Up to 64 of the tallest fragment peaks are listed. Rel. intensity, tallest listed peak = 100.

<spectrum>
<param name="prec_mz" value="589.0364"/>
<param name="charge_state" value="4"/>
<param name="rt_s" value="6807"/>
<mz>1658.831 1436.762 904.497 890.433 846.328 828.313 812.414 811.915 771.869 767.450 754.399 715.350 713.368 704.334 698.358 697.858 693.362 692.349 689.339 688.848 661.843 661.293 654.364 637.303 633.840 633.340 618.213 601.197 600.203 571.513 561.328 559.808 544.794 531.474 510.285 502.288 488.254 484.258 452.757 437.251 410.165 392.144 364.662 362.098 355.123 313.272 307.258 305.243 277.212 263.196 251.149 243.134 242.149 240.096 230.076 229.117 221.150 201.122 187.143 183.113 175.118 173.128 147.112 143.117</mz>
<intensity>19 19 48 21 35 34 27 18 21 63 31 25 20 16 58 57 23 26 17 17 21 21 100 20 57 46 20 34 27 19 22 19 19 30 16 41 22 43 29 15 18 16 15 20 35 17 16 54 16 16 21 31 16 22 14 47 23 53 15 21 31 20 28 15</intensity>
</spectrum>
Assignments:
175.118	y1
484.258	y4
654.364	y6
767.450	y7
904.497	y8
452.757	y8²⁺
502.288	y9²⁺
559.808	y10²⁺
633.340	y11²⁺
697.858	y12²⁺
754.399	y13²⁺
811.915	y14²⁺
618.213	b5
846.328	b7
688.848	y12-H2O²⁺
689.339	y12-NH3²⁺
240.096	b2-NH3
355.123	b3-NH3
600.203	b5-H2O
601.197	b5-NH3
828.313	b7-H2O
201.122	internal DL-CO
229.117	internal DL
242.149	internal GIA
243.134	internal IE
251.149	internal HL
362.098	internal DMD
392.144	internal EFD
633.840	y11²⁺ 13C
698.358	y12²⁺ 13C
812.414	y14²⁺ 13C
Hits:
- QQDMDLDIEFDVHLGIAHTR, 99%
PTMs: none | Chemical formula: C101H157N29O34S | Precursor error: -0.1 ppm | Matched intensity: 62% | Backbone bonds with an ion: 12 of 19 | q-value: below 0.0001 | Measured neutral mass: 2352.116 Da

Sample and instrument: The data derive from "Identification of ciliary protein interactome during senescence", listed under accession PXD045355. Sample: Homo sapiens. Sample conditions: strain: RPTEC/TERT1; material: renal proximal tubular epithelial cells; genotype: APEX2 only; extract: streptavidin enrichment of biotinylated proteins. The proteins were cleaved with trypsin. Run on Q Exactive.